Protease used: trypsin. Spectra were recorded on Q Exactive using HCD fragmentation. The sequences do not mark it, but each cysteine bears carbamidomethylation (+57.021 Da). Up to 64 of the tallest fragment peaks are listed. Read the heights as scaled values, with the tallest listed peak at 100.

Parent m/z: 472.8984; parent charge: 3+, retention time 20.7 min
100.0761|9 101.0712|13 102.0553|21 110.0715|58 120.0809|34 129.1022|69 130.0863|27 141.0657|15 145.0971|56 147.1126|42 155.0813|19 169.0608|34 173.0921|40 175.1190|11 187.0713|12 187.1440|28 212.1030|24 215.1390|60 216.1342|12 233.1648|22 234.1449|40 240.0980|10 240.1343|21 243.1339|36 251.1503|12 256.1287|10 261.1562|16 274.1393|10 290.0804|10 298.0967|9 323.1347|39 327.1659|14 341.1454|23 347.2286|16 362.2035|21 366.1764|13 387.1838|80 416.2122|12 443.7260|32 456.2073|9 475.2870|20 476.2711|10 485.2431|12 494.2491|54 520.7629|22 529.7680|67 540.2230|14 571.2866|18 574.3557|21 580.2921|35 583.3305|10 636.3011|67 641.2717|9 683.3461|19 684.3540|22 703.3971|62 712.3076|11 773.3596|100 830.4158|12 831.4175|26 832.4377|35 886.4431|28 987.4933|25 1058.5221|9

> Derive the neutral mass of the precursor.
By the relation M = (m/z − 1.00728) × 3, M is 1415.673 Da.

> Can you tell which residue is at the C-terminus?
It is lysine (K).

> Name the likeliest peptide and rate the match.
EGATATLHCELSK
Conf.: near certain, 99%

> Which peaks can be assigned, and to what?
{"a1": 102.0553, "imm(H)": 110.0715, "y1-18": 129.1022, "y1-17": 130.0863, "int(AT-28)": 145.0971, "y1": 147.1126, "int(AT-18)": 155.0813, "b2-18": 169.0608, "int(AT)": 173.0921, "b2": 187.0713, "int(TL-28)": 187.1440, "int(TL)": 215.1390, "y2-18": 216.1342, "y2": 234.1449, "b3-18": 240.0980, "int(LH)": 251.1503, "int(TAT-18)": 256.1287, "int(TAT)": 274.1393, "int(CE)": 290.0804, "int(HC)": 298.0967, "b4-18": 341.1454, "y3": 347.2286, "y6^2": 387.1838, "y7^2": 443.7260, "y4": 476.2711, "y8-18^2": 485.2431, "y8^2": 494.2491, "y9-18^2": 520.7629, "y9^2": 529.7680, "int(LHCE)": 540.2230, "y10-18^2": 571.2866, "y10^2": 580.2921, "y5": 636.3011, "y6": 773.3596, "y7": 886.4431, "y8": 987.4933, "y9": 1058.5221}
Likely interfering peptide: LEEVLTNK (2+), giving b2 243.1339, y2 261.1562, y3 362.2035, y4 475.2870, y5 574.3557, y6 703.3971, y7 832.4377